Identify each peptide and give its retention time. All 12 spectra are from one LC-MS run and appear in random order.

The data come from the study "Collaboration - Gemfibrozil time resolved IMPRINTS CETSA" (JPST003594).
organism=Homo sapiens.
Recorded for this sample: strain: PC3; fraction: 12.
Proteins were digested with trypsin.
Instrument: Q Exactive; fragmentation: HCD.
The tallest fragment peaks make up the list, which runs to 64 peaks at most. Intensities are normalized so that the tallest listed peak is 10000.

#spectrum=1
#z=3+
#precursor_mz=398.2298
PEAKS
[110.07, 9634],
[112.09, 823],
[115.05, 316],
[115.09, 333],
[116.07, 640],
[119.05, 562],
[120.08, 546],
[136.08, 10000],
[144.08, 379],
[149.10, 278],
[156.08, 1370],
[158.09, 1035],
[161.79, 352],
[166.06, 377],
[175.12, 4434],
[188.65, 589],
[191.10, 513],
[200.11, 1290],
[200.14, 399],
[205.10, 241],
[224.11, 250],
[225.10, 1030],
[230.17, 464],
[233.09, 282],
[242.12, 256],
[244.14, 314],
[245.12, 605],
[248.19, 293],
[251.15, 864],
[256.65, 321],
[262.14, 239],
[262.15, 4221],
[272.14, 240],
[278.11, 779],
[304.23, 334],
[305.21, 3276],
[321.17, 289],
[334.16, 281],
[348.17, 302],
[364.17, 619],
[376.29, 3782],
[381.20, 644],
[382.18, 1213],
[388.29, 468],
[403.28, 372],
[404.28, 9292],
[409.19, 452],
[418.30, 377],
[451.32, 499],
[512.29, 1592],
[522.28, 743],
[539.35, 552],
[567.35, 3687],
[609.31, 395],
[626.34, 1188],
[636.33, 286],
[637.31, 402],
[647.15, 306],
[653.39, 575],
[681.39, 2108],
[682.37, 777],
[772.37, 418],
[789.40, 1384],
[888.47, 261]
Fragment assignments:
mz,ion
175.12,y1
262.15,y2
200.11,y3 2+
512.29,y4
256.65,y4 2+
626.34,y5
789.40,y6
404.28,b1
567.35,b2
681.39,b3
158.09,y1-NH3
244.14,y2-H2O
245.12,y2-NH3
381.20,y3-H2O
382.18,y3-NH3
191.10,y3-H2O 2+
609.31,y5-NH3
772.37,y6-NH3
376.29,a1
539.35,a2
653.39,a3
225.10,internal-HS
251.15,internal-IH
278.11,internal-YN
110.07,imm. H
112.09,imm. R-NH3
136.08,imm. Y
305.21,whole tag
Best hit: [TMTpro]-VYNIHSR (secure, 99%)
Elution time: 27.2 minutes

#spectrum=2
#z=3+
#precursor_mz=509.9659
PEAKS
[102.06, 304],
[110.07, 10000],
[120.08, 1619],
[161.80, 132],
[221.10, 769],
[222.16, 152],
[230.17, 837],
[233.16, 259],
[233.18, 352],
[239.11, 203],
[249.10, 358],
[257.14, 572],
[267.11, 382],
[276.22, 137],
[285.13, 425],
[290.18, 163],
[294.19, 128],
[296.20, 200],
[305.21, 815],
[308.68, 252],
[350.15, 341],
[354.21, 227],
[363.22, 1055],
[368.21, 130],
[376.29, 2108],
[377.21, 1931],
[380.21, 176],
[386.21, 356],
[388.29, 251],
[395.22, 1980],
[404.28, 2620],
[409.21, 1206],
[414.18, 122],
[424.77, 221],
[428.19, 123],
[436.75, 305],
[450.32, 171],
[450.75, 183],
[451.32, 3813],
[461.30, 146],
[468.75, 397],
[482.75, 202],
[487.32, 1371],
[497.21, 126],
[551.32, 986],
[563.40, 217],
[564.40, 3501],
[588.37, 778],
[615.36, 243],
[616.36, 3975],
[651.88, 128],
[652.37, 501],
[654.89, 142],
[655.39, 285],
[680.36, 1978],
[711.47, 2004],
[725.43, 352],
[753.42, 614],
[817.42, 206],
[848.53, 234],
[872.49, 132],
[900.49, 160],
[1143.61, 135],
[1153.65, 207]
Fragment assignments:
mz,ion
451.32,y1
564.40,y2
711.47,y3
848.53,y4
424.77,y4 2+
404.28,b1
551.32,b2
680.36,b3
817.42,b4
409.21,b4 2+
482.75,b5 2+
487.32,b2-CH4SO
616.36,b3-CH4SO
753.42,b4-CH4SO
900.49,b5-CH4SO
376.29,a1
652.37,a3
239.11,internal-EH-CO
249.10,internal-EH-H2O
257.14,internal-HF-CO
267.11,internal-EH
285.13,internal-HF
414.18,internal-EHF
102.06,imm. E
110.07,imm. H
120.08,imm. F
305.21,whole tag
Best hit: [TMTpro]-VM[Oxidation]EHFIK[TMTpro] (secure, 99%)
Elution time: 39.0 minutes

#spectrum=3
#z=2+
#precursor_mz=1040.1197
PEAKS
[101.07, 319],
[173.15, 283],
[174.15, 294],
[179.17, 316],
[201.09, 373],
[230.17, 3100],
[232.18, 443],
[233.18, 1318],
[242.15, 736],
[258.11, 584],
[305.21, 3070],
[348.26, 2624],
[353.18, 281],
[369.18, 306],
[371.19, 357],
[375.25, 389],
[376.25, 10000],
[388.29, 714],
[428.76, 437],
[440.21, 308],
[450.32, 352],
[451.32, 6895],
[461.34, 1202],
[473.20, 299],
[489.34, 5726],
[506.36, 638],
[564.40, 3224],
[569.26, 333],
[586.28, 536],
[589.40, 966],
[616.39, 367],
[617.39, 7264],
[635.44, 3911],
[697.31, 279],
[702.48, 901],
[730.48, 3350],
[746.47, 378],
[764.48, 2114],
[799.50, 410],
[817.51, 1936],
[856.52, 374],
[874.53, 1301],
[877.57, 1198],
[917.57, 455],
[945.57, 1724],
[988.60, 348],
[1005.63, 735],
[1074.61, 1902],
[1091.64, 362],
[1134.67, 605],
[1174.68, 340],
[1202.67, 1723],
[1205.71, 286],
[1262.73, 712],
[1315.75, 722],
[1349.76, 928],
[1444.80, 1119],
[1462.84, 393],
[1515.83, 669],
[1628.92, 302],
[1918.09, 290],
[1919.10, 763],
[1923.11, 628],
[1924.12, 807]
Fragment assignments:
mz,ion
451.32,y1
564.40,y2
635.44,y3
764.48,y4
877.57,y5
1005.63,y6
1134.67,y7
1205.71,y8
1262.73,y9
1349.76,y10
1462.84,y11
376.25,b1
489.34,b2
617.39,b3
730.48,b4
817.51,b5
874.53,b6
945.57,b7
1074.61,b8
1202.67,b9
1315.75,b10
1444.80,b11
1515.83,b12
1628.92,b13
746.47,y4-H2O
988.60,y6-NH3
799.50,b5-H2O
856.52,b6-H2O
348.26,a1
461.34,a2
589.40,a3
702.48,a4
917.57,a7
1174.68,a9
201.09,internal-AE
242.15,internal-IQ
258.11,internal-EQ
353.18,internal-EQL-H2O
371.19,internal-EQL
101.07,imm. Q
305.21,whole tag
Best hit: [TMTpro]-AIQLSGAEQLEALK[TMTpro] (secure, 99%)
Elution time: 61.0 minutes

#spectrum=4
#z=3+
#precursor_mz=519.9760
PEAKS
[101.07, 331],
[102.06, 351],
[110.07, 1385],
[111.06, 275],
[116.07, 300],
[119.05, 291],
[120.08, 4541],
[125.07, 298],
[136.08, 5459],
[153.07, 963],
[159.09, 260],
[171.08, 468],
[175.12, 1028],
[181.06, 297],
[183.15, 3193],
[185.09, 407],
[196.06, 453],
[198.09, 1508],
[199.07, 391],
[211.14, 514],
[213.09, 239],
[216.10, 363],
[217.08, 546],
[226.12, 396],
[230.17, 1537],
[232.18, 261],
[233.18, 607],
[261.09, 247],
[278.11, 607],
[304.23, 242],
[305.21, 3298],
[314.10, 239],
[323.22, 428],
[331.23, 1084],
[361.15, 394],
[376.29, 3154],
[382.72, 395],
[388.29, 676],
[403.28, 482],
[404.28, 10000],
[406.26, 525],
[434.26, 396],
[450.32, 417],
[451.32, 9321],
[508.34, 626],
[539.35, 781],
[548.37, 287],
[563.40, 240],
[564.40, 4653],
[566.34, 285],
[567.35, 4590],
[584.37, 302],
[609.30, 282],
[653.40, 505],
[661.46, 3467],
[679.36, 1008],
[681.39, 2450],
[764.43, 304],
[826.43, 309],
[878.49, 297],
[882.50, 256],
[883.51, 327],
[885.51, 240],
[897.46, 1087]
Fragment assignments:
mz,ion
451.32,y1
564.40,y2
661.46,y3
331.23,y3 2+
404.28,b1
567.35,b2
681.39,b3
897.46,b5
764.43,b4-H2O
376.29,a1
539.35,a2
653.40,a3
183.15,internal-PL-CO
185.09,internal-DP-CO
198.09,internal-NT-H2O
199.07,internal-TD-H2O
211.14,internal-PL
213.09,internal-DP
216.10,internal-NT
217.08,internal-TD
278.11,internal-YN
136.08,imm. Y
305.21,whole tag
Best hit: [TMTpro]-VYNTDPLK[TMTpro] (probable, 95%)
Elution time: 47.5 minutes

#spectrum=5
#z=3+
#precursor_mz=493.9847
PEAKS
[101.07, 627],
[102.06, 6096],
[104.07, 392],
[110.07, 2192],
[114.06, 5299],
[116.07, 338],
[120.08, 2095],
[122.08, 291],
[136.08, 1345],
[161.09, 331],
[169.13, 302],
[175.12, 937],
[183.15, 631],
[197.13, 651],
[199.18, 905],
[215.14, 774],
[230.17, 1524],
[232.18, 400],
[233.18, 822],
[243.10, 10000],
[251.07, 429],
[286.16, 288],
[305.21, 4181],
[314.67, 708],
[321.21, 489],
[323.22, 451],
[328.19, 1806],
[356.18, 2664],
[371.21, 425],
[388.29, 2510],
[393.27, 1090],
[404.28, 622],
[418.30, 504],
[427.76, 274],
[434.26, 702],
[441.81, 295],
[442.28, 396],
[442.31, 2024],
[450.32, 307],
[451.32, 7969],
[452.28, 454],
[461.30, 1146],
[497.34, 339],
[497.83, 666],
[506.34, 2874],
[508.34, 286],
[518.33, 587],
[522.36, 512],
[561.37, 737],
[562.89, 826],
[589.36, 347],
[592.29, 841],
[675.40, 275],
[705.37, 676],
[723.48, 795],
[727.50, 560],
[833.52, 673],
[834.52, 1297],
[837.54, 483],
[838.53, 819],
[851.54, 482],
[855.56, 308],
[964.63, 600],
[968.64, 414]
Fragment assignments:
mz,ion
451.32,y1
442.31,y2 2+
506.34,y3 2+
562.89,y4 2+
114.06,b1
243.10,b2
356.18,b3
497.83,y3-NH3 2+
328.19,a3
561.37,internal-QK[TMTpro]
101.07,imm. Q
102.06,imm. E
305.21,whole tag
Best hit: [Acetyl]-AELIQK[TMTpro]K[TMTpro] (probable, 90%); else [Acetyl]-AEILQK[TMTpro]K[TMTpro] (outside chance, 10%)
Elution time: 48.4 minutes

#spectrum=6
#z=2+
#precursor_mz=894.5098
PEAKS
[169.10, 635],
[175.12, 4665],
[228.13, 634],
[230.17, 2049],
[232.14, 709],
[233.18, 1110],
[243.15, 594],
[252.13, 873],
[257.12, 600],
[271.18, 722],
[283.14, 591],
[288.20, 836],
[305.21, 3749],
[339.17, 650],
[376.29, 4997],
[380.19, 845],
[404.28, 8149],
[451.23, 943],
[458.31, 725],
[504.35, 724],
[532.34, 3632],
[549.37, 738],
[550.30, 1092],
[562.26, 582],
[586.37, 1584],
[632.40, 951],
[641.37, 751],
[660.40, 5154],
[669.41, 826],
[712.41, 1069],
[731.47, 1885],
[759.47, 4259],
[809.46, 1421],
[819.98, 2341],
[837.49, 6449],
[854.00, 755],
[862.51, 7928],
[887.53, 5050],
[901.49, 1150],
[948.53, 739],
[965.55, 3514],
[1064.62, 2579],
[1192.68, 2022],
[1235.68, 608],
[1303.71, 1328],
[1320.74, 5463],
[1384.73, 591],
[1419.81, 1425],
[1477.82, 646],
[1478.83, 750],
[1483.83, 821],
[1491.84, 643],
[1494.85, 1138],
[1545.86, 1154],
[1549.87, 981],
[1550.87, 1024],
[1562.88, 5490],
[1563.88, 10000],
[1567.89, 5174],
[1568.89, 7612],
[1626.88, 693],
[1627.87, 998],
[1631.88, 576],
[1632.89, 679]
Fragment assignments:
mz,ion
175.12,y1
288.20,y2
458.31,y4
586.37,y5
901.49,y8
1384.73,y12
404.28,b1
532.34,b2
660.40,b3
759.47,b4
887.53,b5
271.18,y2-NH3
837.49,y8-CH4SO
965.55,y9-CH4SO
1064.62,y10-CH4SO
1192.68,y11-CH4SO
1320.74,y12-CH4SO
376.29,a1
504.35,a2
632.40,a3
731.47,a4
862.51,p-CH4SO 2+
305.21,whole tag
Best hit: [TMTpro]-VQQVQPAM[Oxidation]QAVIR (secure, 99%)
Elution time: 40.7 minutes

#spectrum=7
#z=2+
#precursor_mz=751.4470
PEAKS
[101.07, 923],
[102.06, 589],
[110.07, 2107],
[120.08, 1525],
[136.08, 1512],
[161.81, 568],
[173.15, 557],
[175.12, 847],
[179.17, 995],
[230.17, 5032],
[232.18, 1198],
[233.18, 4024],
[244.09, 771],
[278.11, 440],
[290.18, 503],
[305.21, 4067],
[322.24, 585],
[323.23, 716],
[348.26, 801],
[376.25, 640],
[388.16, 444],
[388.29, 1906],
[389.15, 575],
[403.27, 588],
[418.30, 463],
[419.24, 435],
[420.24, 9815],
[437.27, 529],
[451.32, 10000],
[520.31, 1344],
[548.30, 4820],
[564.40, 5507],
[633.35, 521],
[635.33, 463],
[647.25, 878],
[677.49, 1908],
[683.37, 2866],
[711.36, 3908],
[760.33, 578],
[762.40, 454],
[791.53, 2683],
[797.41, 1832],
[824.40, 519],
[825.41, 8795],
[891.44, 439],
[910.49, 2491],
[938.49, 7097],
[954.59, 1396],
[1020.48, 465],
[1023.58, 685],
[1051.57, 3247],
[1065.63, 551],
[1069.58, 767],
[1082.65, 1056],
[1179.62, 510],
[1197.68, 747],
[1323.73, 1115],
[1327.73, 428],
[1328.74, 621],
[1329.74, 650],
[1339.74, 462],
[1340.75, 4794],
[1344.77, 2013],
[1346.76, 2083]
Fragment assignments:
mz,ion
451.32,y1
564.40,y2
677.49,y3
791.53,y4
954.59,y5
1082.65,y6
420.24,b1
548.30,b2
711.36,b3
825.41,b4
938.49,b5
1051.57,b6
1065.63,y6-NH3
520.31,a2
683.37,a3
797.41,a4
910.49,a5
1023.58,a6
278.11,internal-YN
101.07,imm. Q
136.08,imm. Y
305.21,whole tag
Best hit: [TMTpro]-DQYNLLK[TMTpro] (secure, 99%)
Elution time: 49.0 minutes

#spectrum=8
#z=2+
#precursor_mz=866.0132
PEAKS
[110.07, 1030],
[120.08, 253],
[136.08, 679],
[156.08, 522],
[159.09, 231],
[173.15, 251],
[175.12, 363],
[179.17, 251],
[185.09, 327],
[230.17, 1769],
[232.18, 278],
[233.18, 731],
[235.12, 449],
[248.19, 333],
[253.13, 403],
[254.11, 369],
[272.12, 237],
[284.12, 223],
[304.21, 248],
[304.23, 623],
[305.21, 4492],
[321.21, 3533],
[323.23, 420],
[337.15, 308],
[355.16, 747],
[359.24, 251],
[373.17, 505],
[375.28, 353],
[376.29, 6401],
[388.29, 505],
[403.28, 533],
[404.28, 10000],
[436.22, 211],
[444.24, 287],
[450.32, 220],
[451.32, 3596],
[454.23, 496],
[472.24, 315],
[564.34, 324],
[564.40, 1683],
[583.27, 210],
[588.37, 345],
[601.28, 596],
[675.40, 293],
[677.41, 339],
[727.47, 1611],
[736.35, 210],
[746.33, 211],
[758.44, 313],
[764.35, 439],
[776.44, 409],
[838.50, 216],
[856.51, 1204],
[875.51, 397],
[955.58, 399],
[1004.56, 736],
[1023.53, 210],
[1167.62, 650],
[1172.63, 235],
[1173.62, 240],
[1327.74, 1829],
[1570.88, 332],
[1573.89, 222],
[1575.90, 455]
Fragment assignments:
mz,ion
451.32,y1
564.40,y2
727.47,y3
856.51,y4
955.58,y5
1327.74,y9
404.28,b1
588.37,b3
675.40,b4
776.44,b5
875.51,b6
1004.56,b7
1167.62,b8
838.50,y4-H2O
758.44,b5-H2O
376.29,a1
185.09,internal-PS
254.11,internal-PSS-H2O
272.12,internal-PSS
373.17,internal-PSST
472.24,internal-PSSTV
601.28,internal-PSSTVE
136.08,imm. Y
305.21,whole tag
Best hit: [TMTpro]-VPSSTVEYLK[TMTpro] (secure, 99%)
Elution time: 51.8 minutes

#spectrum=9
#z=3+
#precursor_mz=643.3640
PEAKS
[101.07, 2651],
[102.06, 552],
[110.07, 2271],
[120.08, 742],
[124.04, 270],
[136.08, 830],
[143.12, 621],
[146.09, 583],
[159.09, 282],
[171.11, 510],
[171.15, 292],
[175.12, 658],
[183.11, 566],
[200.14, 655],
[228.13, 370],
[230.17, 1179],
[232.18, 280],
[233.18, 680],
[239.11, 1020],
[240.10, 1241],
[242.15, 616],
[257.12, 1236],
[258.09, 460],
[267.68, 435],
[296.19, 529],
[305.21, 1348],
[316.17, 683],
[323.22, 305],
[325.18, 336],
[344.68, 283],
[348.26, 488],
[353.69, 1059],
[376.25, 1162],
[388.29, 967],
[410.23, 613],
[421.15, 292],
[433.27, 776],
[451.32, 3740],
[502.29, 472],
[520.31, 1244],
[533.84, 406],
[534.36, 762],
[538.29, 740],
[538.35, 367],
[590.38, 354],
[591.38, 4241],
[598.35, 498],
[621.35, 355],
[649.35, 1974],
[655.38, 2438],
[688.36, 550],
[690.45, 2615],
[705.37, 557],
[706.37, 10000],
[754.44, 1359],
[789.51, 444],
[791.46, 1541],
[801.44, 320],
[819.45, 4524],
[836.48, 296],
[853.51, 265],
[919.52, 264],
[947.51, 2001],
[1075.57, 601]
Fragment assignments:
mz,ion
451.32,y1
598.35,y2
655.38,y3
754.44,y4
853.51,y5
376.25,b1
433.27,b2
520.31,b3
649.35,b4
706.37,b5
819.45,b6
947.51,b7
1075.57,b8
534.36,y2-CH4SO
591.38,y3-CH4SO
690.45,y4-CH4SO
789.51,y5-CH4SO
836.48,y5-NH3
502.29,b3-H2O
688.36,b5-H2O
801.44,b6-H2O
348.26,a1
621.35,a4
791.46,a6
919.52,a7
143.12,internal-GL-CO
171.11,internal-GL
200.14,internal-QV-CO
228.13,internal-QV
242.15,internal-LQ
257.12,internal-QQ
101.07,imm. Q
102.06,imm. E
305.21,whole tag
Best hit: [TMTpro]-AGSEGLQQVVGM[Oxidation]K[TMTpro] (secure, 99%)
Elution time: 46.9 minutes

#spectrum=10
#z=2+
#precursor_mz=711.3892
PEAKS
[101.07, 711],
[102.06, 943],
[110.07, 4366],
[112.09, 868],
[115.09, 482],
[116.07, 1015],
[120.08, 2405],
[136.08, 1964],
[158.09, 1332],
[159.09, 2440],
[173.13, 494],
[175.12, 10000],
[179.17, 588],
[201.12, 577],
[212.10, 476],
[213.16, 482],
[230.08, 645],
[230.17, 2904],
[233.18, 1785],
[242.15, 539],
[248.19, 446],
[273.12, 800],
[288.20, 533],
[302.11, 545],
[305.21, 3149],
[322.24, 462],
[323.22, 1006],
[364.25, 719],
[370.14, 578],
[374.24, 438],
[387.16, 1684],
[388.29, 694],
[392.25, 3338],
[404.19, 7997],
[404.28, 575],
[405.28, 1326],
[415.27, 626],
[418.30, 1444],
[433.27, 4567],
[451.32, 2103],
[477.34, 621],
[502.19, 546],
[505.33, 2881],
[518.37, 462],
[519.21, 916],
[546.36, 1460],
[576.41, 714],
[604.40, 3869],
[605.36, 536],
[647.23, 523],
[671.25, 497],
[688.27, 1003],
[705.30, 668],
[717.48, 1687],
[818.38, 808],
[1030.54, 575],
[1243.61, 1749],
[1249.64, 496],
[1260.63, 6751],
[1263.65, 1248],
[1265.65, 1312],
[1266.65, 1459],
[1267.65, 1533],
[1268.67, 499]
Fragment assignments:
mz,ion
175.12,y1
404.19,y3
519.21,y4
705.30,y5
818.38,y6
392.25,b1
505.33,b2
604.40,b3
717.48,b4
158.09,y1-NH3
273.12,y2-NH3
387.16,y3-NH3
502.19,y4-NH3
688.27,y5-NH3
364.25,a1
477.34,a2
576.41,a3
213.16,internal-LV
230.08,internal-DN
302.11,internal-WD
112.09,imm. R-NH3
159.09,imm. W
305.21,whole tag
Best hit: [TMTpro]-SLVIWDNDR (secure, 99%)
Elution time: 54.8 minutes

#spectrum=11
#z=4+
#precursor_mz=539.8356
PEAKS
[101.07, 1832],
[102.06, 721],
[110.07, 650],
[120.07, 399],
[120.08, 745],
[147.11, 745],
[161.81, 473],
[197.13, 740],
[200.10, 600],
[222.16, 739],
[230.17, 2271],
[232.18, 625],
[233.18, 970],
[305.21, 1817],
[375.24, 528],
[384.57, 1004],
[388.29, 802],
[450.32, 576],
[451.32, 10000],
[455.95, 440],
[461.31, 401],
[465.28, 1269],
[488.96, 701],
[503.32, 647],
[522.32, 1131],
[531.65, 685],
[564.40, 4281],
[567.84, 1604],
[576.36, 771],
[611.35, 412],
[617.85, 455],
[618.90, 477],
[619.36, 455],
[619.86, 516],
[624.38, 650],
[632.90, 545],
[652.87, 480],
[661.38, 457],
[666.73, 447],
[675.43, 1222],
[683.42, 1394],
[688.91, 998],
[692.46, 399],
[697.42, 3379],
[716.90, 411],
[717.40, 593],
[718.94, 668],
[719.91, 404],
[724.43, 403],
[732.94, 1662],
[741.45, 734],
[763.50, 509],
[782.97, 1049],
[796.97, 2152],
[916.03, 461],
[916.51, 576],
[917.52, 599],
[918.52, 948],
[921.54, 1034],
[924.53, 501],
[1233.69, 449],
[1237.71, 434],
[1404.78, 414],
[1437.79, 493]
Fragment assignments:
mz,ion
451.32,y1
564.40,y2
692.46,y3
763.50,y4
503.32,y6 2+
567.84,y7 2+
461.31,b1
576.36,b4 2+
384.57,b4 3+
632.90,b5 2+
697.42,b6 2+
465.28,b6 3+
732.94,b7 2+
488.96,b7 3+
796.97,b8 2+
531.65,b8 3+
675.43,y3-NH3
624.38,b5-NH3 2+
688.91,b6-NH3 2+
724.43,b7-NH3 2+
200.10,internal-AQ
101.07,imm. Q
102.06,imm. E
305.21,whole tag
Best hit: [TMTpro]-RK[TMTpro]EEIEAQIK[TMTpro] (secure, 99%)
Elution time: 37.1 minutes

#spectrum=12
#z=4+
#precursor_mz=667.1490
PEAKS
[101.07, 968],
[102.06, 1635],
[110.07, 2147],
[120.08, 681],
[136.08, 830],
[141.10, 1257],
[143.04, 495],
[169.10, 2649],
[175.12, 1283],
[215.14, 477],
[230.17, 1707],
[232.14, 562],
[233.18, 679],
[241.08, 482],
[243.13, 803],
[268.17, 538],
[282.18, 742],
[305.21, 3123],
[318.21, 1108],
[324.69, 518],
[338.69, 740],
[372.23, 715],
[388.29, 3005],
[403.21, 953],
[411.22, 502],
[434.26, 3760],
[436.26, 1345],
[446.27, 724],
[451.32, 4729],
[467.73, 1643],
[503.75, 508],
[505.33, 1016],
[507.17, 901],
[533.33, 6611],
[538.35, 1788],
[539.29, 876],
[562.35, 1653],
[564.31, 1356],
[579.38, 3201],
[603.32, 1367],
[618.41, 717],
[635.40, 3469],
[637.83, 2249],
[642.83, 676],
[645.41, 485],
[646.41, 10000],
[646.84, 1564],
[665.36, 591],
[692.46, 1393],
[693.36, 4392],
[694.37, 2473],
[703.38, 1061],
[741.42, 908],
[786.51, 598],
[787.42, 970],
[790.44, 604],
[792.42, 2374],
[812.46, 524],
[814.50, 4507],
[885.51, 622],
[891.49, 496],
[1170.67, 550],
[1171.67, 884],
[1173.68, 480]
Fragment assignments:
mz,ion
451.32,y1
579.38,y2
692.46,y3
434.26,b1
533.33,b2
646.41,b3
814.50,b5
1170.67,b8
562.35,y2-NH3
505.33,a2
618.41,a3
786.51,a5
282.18,internal-LPA
411.22,internal-PALE
790.44,internal-ENNK[TMTpro]
101.07,imm. Q
102.06,imm. E
305.21,whole tag
Best hit: [TMTpro]-EVLPALENNK[TMTpro]EQIQK[TMTpro] (secure, 99%)
Elution time: 50.6 minutes